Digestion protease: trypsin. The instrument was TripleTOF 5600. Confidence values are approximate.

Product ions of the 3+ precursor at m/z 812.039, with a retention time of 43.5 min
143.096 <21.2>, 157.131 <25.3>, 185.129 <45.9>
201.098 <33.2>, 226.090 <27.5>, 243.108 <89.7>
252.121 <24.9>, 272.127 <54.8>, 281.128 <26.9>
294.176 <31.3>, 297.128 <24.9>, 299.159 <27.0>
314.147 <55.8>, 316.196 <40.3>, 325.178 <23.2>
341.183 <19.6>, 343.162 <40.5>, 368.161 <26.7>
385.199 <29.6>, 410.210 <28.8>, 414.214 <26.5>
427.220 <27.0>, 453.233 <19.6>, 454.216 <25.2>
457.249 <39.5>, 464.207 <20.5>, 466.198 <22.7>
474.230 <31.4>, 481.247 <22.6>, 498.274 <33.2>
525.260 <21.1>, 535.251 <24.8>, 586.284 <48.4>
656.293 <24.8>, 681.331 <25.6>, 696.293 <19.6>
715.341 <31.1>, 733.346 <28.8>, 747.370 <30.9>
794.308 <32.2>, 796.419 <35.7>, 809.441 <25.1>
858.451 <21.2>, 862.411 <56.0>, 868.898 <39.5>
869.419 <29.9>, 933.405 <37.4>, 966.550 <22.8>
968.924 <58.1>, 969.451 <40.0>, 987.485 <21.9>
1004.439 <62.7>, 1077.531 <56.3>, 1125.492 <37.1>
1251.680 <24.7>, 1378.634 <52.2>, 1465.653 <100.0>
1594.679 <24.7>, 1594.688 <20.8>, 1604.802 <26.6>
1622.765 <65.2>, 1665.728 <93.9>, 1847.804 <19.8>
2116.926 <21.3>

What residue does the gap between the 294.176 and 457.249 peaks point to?
The peaks are 163.073 apart, matching tyrosine (Y) with residue mass 163.063.

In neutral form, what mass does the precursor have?
2433.095 Da, the result of (m/z minus 1.00728) times 3.

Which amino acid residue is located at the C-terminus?
Lysine, written K.

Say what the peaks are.
y(2) +FK = 294.176, y(3) +Y = 457.249, y(4) +E = 586.284, y(5) +E = 715.341, y(6) +F = 862.411, y(8) +SK = 1077.531, y(11) +GDE = 1378.634, y(12) +S = 1465.653, y(13) +E = 1594.688, y(14) +A = 1665.728, y(15)^2+ +A = 868.898, y(16)^2+ +E = 933.405, y(17)^2+ +A = 968.924, y(18)^2+ +A = 1004.439, y(20)^2+ +NQ = 1125.492, b(2) +LA = 185.129, b(5) +NQA = 498.274, b(10) = 969.451, y(16)-18 = 1847.804, b(4)-17 = 410.210, b(5)-17 = 481.247, b(7)-17 = 681.331, a(2) = 157.131, NQ internal = 243.108, AAE internal = 272.127, ANQ internal = 314.147, AAEA internal = 343.162

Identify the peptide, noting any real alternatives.
LANQAAEAAESGDESKFEEYFK
Certainty: 0.99

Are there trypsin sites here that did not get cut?
Yes: after K16 (1 in all).